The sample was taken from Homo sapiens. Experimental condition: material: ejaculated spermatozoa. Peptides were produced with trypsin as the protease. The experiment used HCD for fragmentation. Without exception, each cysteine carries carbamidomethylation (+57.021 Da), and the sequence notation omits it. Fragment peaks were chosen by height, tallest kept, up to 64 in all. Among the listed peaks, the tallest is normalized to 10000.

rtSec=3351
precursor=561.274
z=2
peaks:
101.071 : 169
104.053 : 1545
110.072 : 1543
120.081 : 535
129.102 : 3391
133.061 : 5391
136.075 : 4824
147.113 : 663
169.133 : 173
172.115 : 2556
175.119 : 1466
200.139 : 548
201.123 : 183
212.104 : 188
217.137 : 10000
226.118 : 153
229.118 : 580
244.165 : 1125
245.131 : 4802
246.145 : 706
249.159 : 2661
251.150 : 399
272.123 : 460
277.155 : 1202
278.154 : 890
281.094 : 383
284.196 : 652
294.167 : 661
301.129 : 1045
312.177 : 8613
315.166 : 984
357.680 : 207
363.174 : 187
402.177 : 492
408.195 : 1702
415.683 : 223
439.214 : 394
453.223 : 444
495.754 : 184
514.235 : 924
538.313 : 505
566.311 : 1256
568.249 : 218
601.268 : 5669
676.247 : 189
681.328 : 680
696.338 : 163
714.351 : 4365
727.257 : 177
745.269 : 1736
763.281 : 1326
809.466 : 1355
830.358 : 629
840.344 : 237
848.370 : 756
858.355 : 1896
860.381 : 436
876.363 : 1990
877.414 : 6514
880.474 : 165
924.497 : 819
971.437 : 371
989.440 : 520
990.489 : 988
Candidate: MLYLSSDHR [confident]
Elemental formula: C48H76N14O15S
Calculated mass: 1120.5335 Da
Intensity explained: 60%
Stretches of unproven order: S6-D7
Peak annotations:
a2+: 217.14
y2+: 312.18
y7+: 877.41
y5+: 601.27
Y immonium: 136.08
b2+: 245.13
y6+: 714.35
int LY-CO: 249.16
b3+: 408.20
M immonium: 104.05
H immonium: 110.07
y1+: 175.12
int LY: 277.16
y4+: 514.24
y2-H2O+: 294.17
y7-NH3+: 860.38
y7++: 439.21
y6++: 357.68
y8++: 495.75
int LS: 201.12
y6-H2O+: 696.34